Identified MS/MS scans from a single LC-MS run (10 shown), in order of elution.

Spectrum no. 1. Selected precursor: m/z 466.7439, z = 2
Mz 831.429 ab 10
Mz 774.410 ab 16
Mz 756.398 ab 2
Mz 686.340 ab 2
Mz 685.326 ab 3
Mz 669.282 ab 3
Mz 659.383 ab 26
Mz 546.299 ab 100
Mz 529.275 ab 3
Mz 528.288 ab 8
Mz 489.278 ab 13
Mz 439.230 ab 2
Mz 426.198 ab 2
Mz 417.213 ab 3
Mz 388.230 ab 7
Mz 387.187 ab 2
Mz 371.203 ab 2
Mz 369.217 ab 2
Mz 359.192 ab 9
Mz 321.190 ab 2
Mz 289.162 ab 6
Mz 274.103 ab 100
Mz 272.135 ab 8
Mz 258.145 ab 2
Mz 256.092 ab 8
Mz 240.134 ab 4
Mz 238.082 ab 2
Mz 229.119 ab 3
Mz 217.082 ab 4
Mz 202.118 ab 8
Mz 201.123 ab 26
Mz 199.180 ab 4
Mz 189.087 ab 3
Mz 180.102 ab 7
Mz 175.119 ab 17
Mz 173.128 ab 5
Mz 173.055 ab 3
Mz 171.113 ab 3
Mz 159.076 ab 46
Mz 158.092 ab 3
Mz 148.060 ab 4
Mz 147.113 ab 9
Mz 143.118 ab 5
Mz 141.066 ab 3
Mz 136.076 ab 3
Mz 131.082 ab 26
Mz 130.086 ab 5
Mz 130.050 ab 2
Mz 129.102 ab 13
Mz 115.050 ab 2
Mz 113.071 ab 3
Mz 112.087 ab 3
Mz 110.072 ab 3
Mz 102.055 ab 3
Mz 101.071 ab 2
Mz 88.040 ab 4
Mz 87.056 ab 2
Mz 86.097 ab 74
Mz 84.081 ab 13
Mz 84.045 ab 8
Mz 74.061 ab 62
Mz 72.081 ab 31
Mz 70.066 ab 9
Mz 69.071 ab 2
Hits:
1. TGDIGTVNR, almost certain
Elemental formula: C37H65N13O15 | Bond coverage: 8 of 8 | Species: Acetivibrio thermocellus | Measured neutral mass: 931.473 Da
Fragment annotation:
* 72.081 = imm. V
* 74.061 = a1
* 86.097 = imm. L/I
* 87.056 = imm. N
* 88.040 = imm. D
* 112.087 = imm. R-NH3
* 131.082 = a2
* 141.066 = b2-H2O
* 143.118 = int IG-CO
* 158.092 = y1-NH3
* 159.076 = b2
* 171.113 = int IG
* 173.055 = int GD
* 173.128 = int TV-CO
* 175.119 = y1
* 201.123 = int TV
* 229.119 = int DI
* 240.134 = int GTV-H2O
* 256.092 = b3-H2O
* 258.145 = int GTV
* 272.135 = y2-NH3
* 274.103 = b3
* 289.162 = y2
* 321.190 = y6-H2O²⁺
* 359.192 = a4
* 371.203 = y3-NH3
* 387.187 = b4
* 388.230 = y3
* 426.198 = b5-H2O
* 489.278 = y4
* 528.288 = y5-H2O
* 529.275 = y5-NH3
* 546.299 = y5
* 659.383 = y6
* 756.398 = y7-H2O
* 774.410 = y7
* 831.429 = y8

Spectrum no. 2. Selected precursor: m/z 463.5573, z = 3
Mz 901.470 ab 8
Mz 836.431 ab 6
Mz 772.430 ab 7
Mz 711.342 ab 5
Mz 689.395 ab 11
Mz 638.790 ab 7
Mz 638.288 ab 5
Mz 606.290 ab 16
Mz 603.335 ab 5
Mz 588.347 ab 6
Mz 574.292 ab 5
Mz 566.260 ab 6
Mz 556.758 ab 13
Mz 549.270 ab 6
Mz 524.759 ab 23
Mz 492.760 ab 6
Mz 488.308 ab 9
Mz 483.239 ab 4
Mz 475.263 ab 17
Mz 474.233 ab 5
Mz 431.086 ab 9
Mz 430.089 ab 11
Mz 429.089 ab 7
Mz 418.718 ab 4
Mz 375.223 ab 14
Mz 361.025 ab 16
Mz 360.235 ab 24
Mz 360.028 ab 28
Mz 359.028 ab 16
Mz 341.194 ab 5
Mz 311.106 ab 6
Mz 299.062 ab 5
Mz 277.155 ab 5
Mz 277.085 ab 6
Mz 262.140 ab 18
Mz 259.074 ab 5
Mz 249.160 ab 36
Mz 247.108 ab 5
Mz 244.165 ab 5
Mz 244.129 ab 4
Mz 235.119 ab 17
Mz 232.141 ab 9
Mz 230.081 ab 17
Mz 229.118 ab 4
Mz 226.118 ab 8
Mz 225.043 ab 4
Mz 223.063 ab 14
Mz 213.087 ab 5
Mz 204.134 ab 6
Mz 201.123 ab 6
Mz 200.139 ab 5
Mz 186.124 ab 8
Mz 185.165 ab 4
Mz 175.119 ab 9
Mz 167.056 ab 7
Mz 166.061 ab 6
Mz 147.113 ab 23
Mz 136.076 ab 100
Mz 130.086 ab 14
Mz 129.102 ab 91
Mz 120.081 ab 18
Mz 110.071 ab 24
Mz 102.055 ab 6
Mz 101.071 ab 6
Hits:
1. LYM[+15.9949]EM[+15.9949]TIDKGR, almost certain
Elemental formula: C58H97N15O20S2 | Bond coverage: 10 of 10 | Species: Acetivibrio thermocellus | Measured neutral mass: 1387.650 Da
Fragment annotation:
* 102.055 = imm. E
* 136.076 = imm. Y
* 175.119 = y1
* 232.141 = y2
* 249.160 = a2
* 277.155 = b2
* 360.235 = y3
* 418.718 = y7²⁺
* 474.233 = y8-H2O²⁺
* 475.263 = y4
* 483.239 = y8²⁺
* 524.759 = y9-CH4SO²⁺
* 556.758 = y9²⁺
* 588.347 = y5
* 606.290 = y10-CH4SO²⁺
* 638.288 = y10²⁺
* 638.790 = y10²⁺ iso1
* 689.395 = y6
* 772.430 = y7-CH4SO
* 836.431 = y7
* 901.470 = y8-CH4SO

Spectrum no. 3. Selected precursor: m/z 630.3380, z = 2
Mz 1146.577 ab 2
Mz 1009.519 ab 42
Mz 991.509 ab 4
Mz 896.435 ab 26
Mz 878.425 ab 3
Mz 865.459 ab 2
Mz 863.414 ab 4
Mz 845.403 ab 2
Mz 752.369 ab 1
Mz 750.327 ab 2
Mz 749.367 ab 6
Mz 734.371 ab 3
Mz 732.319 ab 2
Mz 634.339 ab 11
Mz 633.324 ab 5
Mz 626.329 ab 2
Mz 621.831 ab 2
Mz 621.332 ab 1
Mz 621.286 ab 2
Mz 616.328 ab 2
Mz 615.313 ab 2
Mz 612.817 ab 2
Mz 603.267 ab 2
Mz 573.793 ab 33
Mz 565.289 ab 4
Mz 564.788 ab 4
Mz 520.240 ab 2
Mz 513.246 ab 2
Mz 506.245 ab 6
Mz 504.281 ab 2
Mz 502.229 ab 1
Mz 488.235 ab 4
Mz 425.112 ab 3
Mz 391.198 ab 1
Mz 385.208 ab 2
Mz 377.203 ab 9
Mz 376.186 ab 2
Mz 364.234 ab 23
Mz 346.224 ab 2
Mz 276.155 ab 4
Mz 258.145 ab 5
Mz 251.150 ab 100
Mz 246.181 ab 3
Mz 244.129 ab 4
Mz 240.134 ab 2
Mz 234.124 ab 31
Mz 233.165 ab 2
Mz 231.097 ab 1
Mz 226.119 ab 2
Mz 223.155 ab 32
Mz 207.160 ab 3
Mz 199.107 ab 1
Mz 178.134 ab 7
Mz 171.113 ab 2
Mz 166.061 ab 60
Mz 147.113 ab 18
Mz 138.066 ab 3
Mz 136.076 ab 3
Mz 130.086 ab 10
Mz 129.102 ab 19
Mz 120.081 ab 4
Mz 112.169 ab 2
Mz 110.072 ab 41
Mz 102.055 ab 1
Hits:
1. IHLFDKETEK, almost certain
Elemental formula: C57H90N14O18 | Bond coverage: 9 of 9 | Species: Acetivibrio thermocellus | Measured neutral mass: 1258.661 Da
Fragment annotation:
* 102.055 = imm. E
* 110.072 = imm. H
* 120.081 = imm. F
* 129.102 = y1-H2O
* 130.086 = y1-NH3
* 147.113 = y1
* 223.155 = a2
* 231.097 = int ET
* 244.129 = int DK
* 251.150 = b2
* 258.145 = y2-H2O
* 276.155 = y2
* 346.224 = b3-H2O
* 364.234 = b3
* 376.186 = int LFD
* 377.203 = y3
* 391.198 = int FDK
* 488.235 = y4-H2O
* 504.281 = int LFDK
* 506.245 = y4
* 513.246 = int HLFD
* 520.240 = int FDKE
* 564.788 = y9-H2O²⁺
* 565.289 = y9-H2O²⁺ iso1
* 573.793 = y9²⁺
* 616.328 = y5-H2O
* 621.332 = precursor-H2O²⁺
* 621.831 = precursor-H2O²⁺ iso1
* 626.329 = b5
* 634.339 = y5
* 749.367 = y6
* 865.459 = b7-H2O
* 878.425 = y7-H2O
* 896.435 = y7
* 991.509 = y8-H2O
* 1009.519 = y8
* 1146.577 = y9

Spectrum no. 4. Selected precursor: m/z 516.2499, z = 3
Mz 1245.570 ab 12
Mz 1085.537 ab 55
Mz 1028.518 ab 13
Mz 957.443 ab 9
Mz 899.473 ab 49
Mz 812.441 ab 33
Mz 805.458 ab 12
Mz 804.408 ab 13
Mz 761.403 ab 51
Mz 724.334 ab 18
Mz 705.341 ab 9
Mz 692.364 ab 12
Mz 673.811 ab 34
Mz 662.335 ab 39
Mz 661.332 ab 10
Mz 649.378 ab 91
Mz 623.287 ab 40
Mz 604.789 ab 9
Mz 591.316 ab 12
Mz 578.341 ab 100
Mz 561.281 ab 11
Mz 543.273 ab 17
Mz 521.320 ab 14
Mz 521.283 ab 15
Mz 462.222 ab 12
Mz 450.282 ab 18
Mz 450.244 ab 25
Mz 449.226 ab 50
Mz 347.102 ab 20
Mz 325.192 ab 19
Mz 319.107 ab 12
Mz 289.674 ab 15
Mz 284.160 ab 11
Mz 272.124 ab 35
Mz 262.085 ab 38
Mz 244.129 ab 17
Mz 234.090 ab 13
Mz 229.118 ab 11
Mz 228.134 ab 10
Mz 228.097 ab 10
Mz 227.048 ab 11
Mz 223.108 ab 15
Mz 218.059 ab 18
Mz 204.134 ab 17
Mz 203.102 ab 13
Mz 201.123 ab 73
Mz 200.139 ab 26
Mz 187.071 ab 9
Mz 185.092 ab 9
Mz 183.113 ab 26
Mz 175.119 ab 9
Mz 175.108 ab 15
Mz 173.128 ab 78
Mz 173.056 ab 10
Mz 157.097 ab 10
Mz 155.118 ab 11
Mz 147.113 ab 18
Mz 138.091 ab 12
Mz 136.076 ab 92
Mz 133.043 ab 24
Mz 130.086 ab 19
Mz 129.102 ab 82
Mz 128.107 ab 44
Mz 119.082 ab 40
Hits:
1. VTTC[+57.0215]GESYAGAFRK, almost certain
Elemental formula: C66H103N19O22S | Bond coverage: 12 of 13 | Species: Acetivibrio thermocellus | Measured neutral mass: 1545.728 Da
Fragment annotation:
* 129.102 = y1-H2O
* 130.086 = y1-NH3
* 133.043 = imm. C(cam)
* 136.076 = imm. Y
* 147.113 = y1
* 173.128 = a2
* 175.108 = int TT-CO
* 183.113 = b2-H2O
* 185.092 = int TT-H2O
* 187.071 = int GE
* 201.123 = b2
* 203.102 = int TT
* 218.059 = int C[+57.0215]G
* 234.090 = int TC[+57.0215]-CO
* 262.085 = int TC[+57.0215]
* 284.160 = b3-H2O
* 289.674 = y5²⁺
* 319.107 = int TC[+57.0215]G
* 325.192 = y6²⁺
* 347.102 = int C[+57.0215]GE
* 450.244 = y8²⁺
* 450.282 = y3
* 521.320 = y4
* 543.273 = y10²⁺
* 578.341 = y5
* 623.287 = y11²⁺
* 649.378 = y6
* 673.811 = y12²⁺
* 724.334 = y13²⁺
* 812.441 = y7
* 899.473 = y8
* 1028.518 = y9
* 1085.537 = y10
* 1245.570 = y11

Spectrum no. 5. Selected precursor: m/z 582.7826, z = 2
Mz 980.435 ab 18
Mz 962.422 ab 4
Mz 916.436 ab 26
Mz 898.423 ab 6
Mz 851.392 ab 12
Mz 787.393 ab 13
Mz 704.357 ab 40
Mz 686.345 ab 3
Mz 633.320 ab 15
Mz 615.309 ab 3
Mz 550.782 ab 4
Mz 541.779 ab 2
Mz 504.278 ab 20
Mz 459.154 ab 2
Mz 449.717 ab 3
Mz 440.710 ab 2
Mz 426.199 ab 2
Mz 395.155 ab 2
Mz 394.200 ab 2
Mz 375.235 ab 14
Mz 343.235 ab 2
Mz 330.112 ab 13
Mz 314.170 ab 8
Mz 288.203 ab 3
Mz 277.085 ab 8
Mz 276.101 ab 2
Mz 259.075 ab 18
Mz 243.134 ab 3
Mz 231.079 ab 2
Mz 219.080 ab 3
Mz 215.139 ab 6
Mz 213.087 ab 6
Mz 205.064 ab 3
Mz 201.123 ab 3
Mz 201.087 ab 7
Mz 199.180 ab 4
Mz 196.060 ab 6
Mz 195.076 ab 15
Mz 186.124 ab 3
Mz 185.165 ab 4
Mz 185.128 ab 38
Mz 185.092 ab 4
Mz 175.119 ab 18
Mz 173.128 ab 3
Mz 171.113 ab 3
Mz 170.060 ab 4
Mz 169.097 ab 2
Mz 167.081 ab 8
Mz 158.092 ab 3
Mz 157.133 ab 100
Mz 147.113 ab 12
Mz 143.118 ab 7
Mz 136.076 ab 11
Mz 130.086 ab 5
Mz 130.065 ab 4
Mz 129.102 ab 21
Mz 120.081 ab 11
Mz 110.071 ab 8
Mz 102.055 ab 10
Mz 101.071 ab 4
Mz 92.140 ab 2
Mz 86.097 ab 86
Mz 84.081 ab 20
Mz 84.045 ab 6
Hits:
1. ALEM[+15.9949]AEESLR, almost certain
Elemental formula: C47H81N13O19S | Bond coverage: 8 of 9 | Species: Tepidanaerobacter acetatoxydans | Measured neutral mass: 1163.551 Da
Fragment annotation:
* 84.045 = imm. E-H2O
* 86.097 = imm. L/I
* 102.055 = imm. E
* 157.133 = a2
* 158.092 = y1-NH3
* 173.128 = int SL-CO
* 175.119 = y1
* 185.128 = b2
* 201.087 = int AE
* 201.123 = int SL
* 215.139 = int LE-CO
* 219.080 = int M[+15.9949]A
* 243.134 = int LE
* 259.075 = int EM[+15.9949]-H2O
* 277.085 = int EM[+15.9949]
* 288.203 = y2
* 314.170 = b3
* 375.235 = y3
* 394.200 = y7-CH4SO²⁺
* 426.199 = y7²⁺
* 504.278 = y4
* 550.782 = precursor-CH4SO²⁺
* 615.309 = y5-H2O
* 633.320 = y5
* 686.345 = y6-H2O
* 704.357 = y6
* 787.393 = y7-CH4SO
* 851.392 = y7
* 916.436 = y8-CH4SO
* 962.422 = y8-H2O
* 980.435 = y8

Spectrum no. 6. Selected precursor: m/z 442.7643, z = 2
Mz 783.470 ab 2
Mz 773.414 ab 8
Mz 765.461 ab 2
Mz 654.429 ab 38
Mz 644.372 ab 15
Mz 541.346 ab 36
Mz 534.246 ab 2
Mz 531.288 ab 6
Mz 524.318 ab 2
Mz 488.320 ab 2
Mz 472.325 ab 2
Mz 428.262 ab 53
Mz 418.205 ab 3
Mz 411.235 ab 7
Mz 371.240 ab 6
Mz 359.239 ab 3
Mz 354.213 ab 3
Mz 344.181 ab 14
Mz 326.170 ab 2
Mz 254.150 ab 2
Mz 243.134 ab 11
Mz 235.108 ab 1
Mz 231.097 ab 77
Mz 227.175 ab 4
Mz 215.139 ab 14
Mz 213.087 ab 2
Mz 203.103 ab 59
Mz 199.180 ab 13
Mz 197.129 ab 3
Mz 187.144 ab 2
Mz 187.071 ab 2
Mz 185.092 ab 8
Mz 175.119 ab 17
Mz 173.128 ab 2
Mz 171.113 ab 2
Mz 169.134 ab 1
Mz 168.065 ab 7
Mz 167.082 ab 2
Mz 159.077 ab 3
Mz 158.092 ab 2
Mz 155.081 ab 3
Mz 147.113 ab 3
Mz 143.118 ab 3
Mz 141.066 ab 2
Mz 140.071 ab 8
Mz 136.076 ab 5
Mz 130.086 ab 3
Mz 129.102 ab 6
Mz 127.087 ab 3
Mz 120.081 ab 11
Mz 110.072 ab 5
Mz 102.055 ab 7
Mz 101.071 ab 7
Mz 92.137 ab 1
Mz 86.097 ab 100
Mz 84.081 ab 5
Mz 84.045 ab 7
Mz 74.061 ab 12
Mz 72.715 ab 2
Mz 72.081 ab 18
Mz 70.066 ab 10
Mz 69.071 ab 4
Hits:
1. TELIGPVR, almost certain
Elemental formula: C39H69N11O12 | Bond coverage: 6 of 7 | Species: Acetivibrio thermocellus | Measured neutral mass: 883.514 Da
Fragment annotation:
* 70.066 = imm. P
* 72.081 = imm. V
* 74.061 = a1
* 84.045 = imm. E-H2O
* 86.097 = imm. L/I
* 102.055 = imm. E
* 127.087 = int GP-CO
* 143.118 = int IG-CO
* 155.081 = int GP
* 158.092 = y1-NH3
* 169.134 = int PV-CO
* 171.113 = int IG
* 175.119 = y1
* 197.129 = int PV
* 199.180 = int LI-CO
* 203.103 = a2
* 213.087 = b2-H2O
* 215.139 = int EL-CO
* 227.175 = int LI
* 231.097 = b2
* 243.134 = int EL
* 254.150 = int GPV
* 326.170 = b3-H2O
* 344.181 = b3
* 354.213 = y3-NH3
* 371.240 = y3
* 411.235 = y4-NH3
* 428.262 = y4
* 524.318 = y5-NH3
* 541.346 = y5
* 654.429 = y6
* 765.461 = y7-H2O
* 783.470 = y7

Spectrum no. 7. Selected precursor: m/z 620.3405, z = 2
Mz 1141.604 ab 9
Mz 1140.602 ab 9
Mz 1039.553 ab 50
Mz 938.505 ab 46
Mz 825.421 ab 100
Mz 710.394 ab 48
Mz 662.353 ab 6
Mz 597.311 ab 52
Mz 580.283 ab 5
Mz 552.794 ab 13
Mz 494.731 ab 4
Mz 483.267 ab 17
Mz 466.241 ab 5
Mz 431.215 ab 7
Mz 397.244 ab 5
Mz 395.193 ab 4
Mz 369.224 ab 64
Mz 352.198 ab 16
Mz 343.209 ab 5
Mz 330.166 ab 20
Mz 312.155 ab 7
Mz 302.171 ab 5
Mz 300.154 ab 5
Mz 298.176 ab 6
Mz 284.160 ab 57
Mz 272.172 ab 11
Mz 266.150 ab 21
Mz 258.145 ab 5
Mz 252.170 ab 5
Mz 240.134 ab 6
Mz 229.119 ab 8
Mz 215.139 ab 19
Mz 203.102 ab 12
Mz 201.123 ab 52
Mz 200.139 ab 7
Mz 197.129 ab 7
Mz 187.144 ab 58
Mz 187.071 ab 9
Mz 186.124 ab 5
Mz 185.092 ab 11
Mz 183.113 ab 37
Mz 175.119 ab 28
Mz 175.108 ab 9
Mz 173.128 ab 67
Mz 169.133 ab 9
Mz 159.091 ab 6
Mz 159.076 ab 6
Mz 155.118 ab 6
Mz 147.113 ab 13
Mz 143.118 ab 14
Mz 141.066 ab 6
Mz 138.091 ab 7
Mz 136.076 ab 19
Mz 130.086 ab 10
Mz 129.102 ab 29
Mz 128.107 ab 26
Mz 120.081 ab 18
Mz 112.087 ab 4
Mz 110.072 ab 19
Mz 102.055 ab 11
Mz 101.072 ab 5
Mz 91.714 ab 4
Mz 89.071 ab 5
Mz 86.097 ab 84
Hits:
1. VTTLDINNPPR, almost certain
Elemental formula: C53H90N16O18 | Bond coverage: 10 of 10 | Species: Acetivibrio thermocellus | Measured neutral mass: 1238.666 Da
Fragment annotation:
* 86.097 = imm. L/I
* 112.087 = imm. R-NH3
* 173.128 = a2
* 175.108 = int TT-CO
* 175.119 = y1
* 183.113 = b2-H2O
* 185.092 = int TT-H2O
* 187.144 = int TL-CO
* 197.129 = int TL-H2O
* 201.123 = b2
* 203.102 = int TT
* 215.139 = int TL
* 229.119 = int LD
* 272.172 = y2
* 284.160 = b3-H2O
* 302.171 = b3
* 312.155 = int TLD-H2O
* 330.166 = int TLD
* 352.198 = y3-NH3
* 369.224 = y3
* 397.244 = b4-H2O
* 431.215 = int TTLD
* 466.241 = y4-NH3
* 483.267 = y4
* 580.283 = y5-NH3
* 597.311 = y5
* 710.394 = y6
* 825.421 = y7
* 938.505 = y8
* 1039.553 = y9
* 1140.602 = y10
* 1141.604 = y10 iso1

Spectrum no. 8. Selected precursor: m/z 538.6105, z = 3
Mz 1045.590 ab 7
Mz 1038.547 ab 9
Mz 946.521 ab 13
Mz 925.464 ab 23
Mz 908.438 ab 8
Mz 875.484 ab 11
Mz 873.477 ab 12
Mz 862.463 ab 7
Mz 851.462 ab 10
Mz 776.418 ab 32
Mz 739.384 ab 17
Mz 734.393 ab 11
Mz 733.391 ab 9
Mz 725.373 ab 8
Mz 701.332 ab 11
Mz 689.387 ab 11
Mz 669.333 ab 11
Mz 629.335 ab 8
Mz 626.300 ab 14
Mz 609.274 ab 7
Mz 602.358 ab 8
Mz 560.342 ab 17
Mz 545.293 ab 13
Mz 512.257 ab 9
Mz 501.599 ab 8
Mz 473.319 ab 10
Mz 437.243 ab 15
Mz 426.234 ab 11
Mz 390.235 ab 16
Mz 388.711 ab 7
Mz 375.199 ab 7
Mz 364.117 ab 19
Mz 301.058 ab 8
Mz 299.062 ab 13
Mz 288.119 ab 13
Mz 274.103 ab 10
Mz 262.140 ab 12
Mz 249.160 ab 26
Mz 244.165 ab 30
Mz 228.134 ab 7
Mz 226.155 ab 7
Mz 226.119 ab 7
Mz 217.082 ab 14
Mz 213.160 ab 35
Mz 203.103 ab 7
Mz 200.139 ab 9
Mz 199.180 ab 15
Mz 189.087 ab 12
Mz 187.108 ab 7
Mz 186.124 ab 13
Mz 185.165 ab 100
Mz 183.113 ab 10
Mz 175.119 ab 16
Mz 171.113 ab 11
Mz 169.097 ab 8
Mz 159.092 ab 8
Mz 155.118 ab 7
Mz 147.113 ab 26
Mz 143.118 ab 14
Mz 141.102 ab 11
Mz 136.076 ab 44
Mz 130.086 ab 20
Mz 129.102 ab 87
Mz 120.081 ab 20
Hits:
1. IVSEM[+15.9949]LWINHNNK, almost certain
Elemental formula: C71H112N20O21S | Bond coverage: 8 of 12 | Species: Acetivibrio thermocellus | Measured neutral mass: 1612.810 Da
Fragment annotation:
* 129.102 = y1-H2O
* 130.086 = y1-NH3
* 147.113 = y1
* 159.092 = imm. W
* 185.165 = a2
* 213.160 = b2
* 364.117 = int SEM[+15.9949]
* 375.199 = y3
* 512.257 = y4
* 609.274 = y5-NH3
* 626.300 = y5
* 669.333 = y11-CH4SO²⁺
* 701.332 = y11²⁺
* 739.384 = y6
* 908.438 = y7-NH3
* 925.464 = y7
* 1038.547 = y8

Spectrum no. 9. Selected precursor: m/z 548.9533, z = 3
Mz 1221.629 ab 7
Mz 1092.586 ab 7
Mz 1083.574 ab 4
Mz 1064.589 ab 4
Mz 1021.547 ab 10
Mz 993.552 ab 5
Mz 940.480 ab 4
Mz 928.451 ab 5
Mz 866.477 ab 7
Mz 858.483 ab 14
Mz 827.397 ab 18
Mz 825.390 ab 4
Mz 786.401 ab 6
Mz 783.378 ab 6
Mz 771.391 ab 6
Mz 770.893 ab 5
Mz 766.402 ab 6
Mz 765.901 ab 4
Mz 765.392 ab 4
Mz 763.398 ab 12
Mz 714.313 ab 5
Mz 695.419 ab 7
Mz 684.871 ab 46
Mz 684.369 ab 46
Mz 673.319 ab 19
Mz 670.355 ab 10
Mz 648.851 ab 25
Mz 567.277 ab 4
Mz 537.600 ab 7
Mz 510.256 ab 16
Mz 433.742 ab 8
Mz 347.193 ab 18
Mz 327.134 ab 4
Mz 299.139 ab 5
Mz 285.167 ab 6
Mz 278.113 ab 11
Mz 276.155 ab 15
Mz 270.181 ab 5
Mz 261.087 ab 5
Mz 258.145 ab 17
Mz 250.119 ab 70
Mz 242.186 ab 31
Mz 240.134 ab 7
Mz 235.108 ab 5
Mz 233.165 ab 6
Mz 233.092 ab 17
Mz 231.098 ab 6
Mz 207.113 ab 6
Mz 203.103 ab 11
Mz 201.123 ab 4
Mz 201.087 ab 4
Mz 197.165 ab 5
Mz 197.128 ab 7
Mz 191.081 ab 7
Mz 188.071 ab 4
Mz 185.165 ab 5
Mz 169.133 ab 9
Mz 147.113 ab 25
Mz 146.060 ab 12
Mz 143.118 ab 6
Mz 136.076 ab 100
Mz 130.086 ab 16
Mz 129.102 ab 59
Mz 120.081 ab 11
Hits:
1. NYAGRPSLLYYAEK, almost certain
Elemental formula: C76H113N19O22 | Bond coverage: 10 of 13 | Species: Acetivibrio thermocellus | Measured neutral mass: 1643.838 Da
Fragment annotation:
* 129.102 = y1-H2O
* 130.086 = y1-NH3
* 136.076 = imm. Y
* 147.113 = y1
* 201.087 = int AE
* 201.123 = int SL
* 207.113 = int YA-CO
* 235.108 = int YA
* 250.119 = a2
* 258.145 = y2-H2O
* 261.087 = b2-NH3
* 276.155 = y2
* 278.113 = b2
* 285.167 = int AGR
* 299.139 = int YY-CO
* 327.134 = int YY
* 347.193 = y3
* 510.256 = y4
* 648.851 = y11²⁺
* 673.319 = y5
* 684.369 = y12²⁺
* 684.871 = y12²⁺ iso1
* 765.901 = y13²⁺
* 766.402 = y13²⁺ iso1
* 786.401 = y6
* 1083.574 = y9

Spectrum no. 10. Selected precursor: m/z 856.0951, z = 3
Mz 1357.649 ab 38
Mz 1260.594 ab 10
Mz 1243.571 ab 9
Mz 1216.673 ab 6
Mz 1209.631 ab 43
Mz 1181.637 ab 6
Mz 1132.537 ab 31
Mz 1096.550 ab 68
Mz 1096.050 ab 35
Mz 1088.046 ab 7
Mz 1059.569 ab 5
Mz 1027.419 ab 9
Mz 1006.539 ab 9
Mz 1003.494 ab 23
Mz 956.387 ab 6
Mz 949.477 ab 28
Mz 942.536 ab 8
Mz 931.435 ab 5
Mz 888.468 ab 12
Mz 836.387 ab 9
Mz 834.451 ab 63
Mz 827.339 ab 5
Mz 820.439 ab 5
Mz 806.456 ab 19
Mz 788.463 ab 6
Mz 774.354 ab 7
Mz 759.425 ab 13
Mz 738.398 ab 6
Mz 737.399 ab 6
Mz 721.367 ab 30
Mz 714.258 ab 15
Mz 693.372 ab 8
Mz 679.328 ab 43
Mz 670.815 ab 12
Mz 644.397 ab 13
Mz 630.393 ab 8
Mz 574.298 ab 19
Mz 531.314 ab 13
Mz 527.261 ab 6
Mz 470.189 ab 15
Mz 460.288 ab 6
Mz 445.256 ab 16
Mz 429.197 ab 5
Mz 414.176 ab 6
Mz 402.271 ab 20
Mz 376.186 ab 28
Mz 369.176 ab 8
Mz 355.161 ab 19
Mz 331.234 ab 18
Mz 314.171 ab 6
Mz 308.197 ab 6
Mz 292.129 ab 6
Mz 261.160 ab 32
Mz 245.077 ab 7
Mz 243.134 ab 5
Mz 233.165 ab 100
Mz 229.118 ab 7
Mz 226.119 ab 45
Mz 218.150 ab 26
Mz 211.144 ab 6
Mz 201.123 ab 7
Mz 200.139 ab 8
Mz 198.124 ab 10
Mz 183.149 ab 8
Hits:
1. FLDPPLHEFLPQEDEDIEALAK, almost certain
Elemental formula: C118H176N26O38 | Bond coverage: 16 of 21 | Species: Acetivibrio thermocellus | Measured neutral mass: 2565.263 Da
Fragment annotation:
* 183.149 = int PL-CO
* 198.124 = int PQ-CO
* 200.139 = y2-H2O
* 201.123 = y2-NH3
* 211.144 = int PL
* 218.150 = y2
* 226.119 = int PQ
* 229.118 = int LD
* 233.165 = a2
* 243.134 = int IE
* 245.077 = int ED
* 261.160 = b2
* 308.197 = int PPL
* 314.171 = int IEA
* 331.234 = y3
* 355.161 = int PQE
* 376.186 = b3
* 402.271 = y4
* 414.176 = int HEF
* 429.197 = int DIEA
* 445.256 = int PPLH
* 470.189 = int PQED
* 527.261 = int LHEF
* 531.314 = y5
* 574.298 = int PPLHE
* 644.397 = y6
* 670.815 = y12-NH3²⁺
* 679.328 = y12²⁺
* 714.258 = int PQEDED
* 721.367 = int PPLHEF
* 737.399 = int PLHEFL
* 759.425 = y7
* 820.439 = b7
* 888.468 = y8
* 949.477 = b8
* 1003.494 = y9
* 1096.050 = y19²⁺
* 1096.550 = b9
* 1132.537 = y10
* 1181.637 = a10
* 1209.631 = b10
* 1243.571 = y11-NH3
* 1260.594 = y11
* 1357.649 = y12

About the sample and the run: A cellulose-degrading, methane-producing microbial consortium (SEM1b) enriched from a biogas reactor was grown on spruce cellulose and sampled over its life cycle at eight time points in triplicate flasks. Metaproteomics, with metatranscriptomics and metabolomics, was used to estimate absolute protein and RNA levels and protein-to-RNA ratios per population over time. Experimental condition: organism: SEM1b microbial consortium (Ruminiclostridium thermocellum, Coprothermobacter proteolyticus, Methanothermobacter thermautotrophicus and others); material: cells from culture; medium: spruce cellulose medium; time: 23 h. enzyme=trypsin. Recorded with HCD fragmentation (instrument: Q Exactive).